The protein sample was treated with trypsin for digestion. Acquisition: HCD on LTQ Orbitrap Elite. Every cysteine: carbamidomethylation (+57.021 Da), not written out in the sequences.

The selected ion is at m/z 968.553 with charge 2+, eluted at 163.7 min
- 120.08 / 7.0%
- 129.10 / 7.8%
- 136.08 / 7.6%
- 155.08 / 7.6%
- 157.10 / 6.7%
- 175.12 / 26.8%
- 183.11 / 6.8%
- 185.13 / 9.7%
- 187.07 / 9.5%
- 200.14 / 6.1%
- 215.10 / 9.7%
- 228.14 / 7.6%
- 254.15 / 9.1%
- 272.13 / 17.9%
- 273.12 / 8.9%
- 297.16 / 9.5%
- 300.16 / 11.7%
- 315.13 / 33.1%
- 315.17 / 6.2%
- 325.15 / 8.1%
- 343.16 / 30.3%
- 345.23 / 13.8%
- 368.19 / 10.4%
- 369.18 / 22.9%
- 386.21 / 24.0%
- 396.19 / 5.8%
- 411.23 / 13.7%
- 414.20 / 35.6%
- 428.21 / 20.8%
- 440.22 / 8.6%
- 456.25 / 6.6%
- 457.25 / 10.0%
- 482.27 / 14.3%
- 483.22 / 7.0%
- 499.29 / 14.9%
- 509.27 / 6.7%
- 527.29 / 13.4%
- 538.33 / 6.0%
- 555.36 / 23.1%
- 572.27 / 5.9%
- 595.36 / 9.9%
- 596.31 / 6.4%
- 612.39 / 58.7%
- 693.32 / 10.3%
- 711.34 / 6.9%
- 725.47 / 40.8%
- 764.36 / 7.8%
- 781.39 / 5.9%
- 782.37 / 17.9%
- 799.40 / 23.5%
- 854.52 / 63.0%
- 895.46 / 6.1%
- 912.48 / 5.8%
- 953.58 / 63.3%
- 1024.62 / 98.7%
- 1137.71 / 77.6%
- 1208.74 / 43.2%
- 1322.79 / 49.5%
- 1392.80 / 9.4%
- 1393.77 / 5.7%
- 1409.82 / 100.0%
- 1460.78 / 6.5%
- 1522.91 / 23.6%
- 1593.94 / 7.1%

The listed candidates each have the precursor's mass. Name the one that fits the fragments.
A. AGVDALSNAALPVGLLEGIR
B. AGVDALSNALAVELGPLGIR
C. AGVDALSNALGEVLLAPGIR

AGVDALSNALAVELGPLGIR, candidate B.

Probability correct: 99%
Assignments:
- 129.10: GV-CO internal
- 155.08: GP internal
- 157.10: GV internal
- 175.12: y1
- 185.13: AL internal
- 187.07: DA internal
- 200.14: a3
- 215.10: VD internal
- 228.14: b3
- 272.13: GVD internal
- 273.12: SNA internal
- 300.16: DAL internal
- 315.17: a4
- 325.15: b4-H2O
- 343.16: b4
- 345.23: y3
- 386.21: a5
- 396.19: b5-H2O
- 414.20: b5
- 499.29: a6
- 509.27: b6-H2O
- 527.29: b6
- 538.33: y5-NH3
- 555.36: y5
- 595.36: y6-NH3
- 596.31: b7-H2O
- 612.39: y6
- 711.34: b8-NH3
- 725.47: y7
- 781.39: b9-H2O
- 782.37: b9-NH3
- 799.40: b9
- 854.52: y8
- 895.46: b10-NH3
- 912.48: b10
- 953.58: y9
- 1024.62: y10
- 1137.71: y11
- 1208.74: y12
- 1322.79: y13
- 1392.80: y14-NH3
- 1409.82: y14
- 1460.78: b16-H2O
- 1522.91: y15
- 1593.94: y16